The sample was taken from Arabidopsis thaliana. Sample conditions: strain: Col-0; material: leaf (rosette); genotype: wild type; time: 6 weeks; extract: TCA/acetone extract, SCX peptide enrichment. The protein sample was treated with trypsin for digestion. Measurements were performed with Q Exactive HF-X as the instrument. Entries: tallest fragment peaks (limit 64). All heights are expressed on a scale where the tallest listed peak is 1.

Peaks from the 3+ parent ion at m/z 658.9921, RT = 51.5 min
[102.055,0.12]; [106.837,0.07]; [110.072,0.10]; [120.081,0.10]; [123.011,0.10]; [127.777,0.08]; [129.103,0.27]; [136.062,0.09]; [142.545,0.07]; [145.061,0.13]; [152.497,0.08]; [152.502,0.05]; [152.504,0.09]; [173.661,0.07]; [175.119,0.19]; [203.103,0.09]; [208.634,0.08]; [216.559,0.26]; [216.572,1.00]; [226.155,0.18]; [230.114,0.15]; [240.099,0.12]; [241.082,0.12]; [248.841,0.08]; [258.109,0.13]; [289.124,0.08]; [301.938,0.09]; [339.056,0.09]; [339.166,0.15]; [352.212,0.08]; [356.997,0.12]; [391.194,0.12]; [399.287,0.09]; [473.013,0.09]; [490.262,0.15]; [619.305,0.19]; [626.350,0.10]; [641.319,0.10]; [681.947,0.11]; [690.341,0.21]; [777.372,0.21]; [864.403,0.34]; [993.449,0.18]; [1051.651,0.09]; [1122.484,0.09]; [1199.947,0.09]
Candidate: QEVPKVATEESSAEVTDR
Match confidence: high, 99%
Runners-up: -
Modified residues: none; Formula: C81H135N23O34; Calculated monoisotopic mass: 1973.9542 Da; Error: +0.1 ppm; Share of listed intensity explained: 39%; Backbone bonds with an ion: 10 of 17; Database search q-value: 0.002; From protein: Dehydrin ERD14 (ERD14, P42763); Taxon: Arabidopsis thaliana; Observed mass: 1973.954 Da; Termini: one end was not made by the enzyme
Matched peaks:
[102.055,0.12] E immonium; [106.837,0.07] unassigned; [110.072,0.10] unassigned; [120.081,0.10] unassigned; [123.011,0.10] unassigned; [127.777,0.08] unassigned; [129.103,0.27] unassigned; [136.062,0.09] unassigned; [142.545,0.07] unassigned; [145.061,0.13] unassigned; [152.497,0.08] unassigned; [152.502,0.05] unassigned; [152.504,0.09] unassigned; [173.661,0.07] unassigned; [175.119,0.19] y1; [203.103,0.09] unassigned; [208.634,0.08] unassigned; [216.559,0.26] unassigned; [216.572,1.00] unassigned; [226.155,0.18] unassigned; [230.114,0.15] a2; [240.099,0.12] b2-H2O; [241.082,0.12] b2-NH3; [248.841,0.08] unassigned; [258.109,0.13] b2; [289.124,0.08] unassigned; [301.938,0.09] unassigned; [339.056,0.09] unassigned; [339.166,0.15] b3-H2O; [352.212,0.08] unassigned; [356.997,0.12] unassigned; [391.194,0.12] y3; [399.287,0.09] unassigned; [473.013,0.09] unassigned; [490.262,0.15] y4; [619.305,0.19] y5; [626.350,0.10] int PKVATE; [641.319,0.10] unassigned; [681.947,0.11] unassigned; [690.341,0.21] y6; [777.372,0.21] y7; [864.403,0.34] y8; [993.449,0.18] y9; [1051.651,0.09] unassigned; [1122.484,0.09] y10; [1199.947,0.09] unassigned